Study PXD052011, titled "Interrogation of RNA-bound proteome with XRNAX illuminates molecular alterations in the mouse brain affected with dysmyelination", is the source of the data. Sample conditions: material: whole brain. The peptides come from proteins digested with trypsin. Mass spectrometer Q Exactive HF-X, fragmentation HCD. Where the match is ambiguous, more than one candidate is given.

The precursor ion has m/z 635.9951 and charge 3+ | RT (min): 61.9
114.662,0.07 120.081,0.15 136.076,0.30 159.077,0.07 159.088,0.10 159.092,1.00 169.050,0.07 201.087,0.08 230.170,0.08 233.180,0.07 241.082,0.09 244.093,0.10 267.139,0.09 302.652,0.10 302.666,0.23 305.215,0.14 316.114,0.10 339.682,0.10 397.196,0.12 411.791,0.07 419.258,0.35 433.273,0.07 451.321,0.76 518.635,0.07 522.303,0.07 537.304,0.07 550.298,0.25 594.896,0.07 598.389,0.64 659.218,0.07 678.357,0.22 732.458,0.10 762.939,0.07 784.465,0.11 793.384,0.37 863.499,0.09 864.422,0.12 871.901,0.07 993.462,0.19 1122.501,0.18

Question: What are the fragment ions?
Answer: 451.321 is y1, 598.389 is y2, 784.465 is y3, 419.258 is b1, 550.298 is b2, 678.357 is b3, 793.384 is b4, 864.422 is b5, 993.462 is b6, 1122.501 is b7, 522.303 is a2, 201.087 is internal AE, 244.093 is internal QN(deam), 316.114 is internal N(deam)AE, 120.081 is Imm-F, 159.092 is Imm-W, 305.215 is cleaved tag

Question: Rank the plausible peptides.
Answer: (tmtpro)-NMQN(deam)AEEWFK(tmtpro) (99%)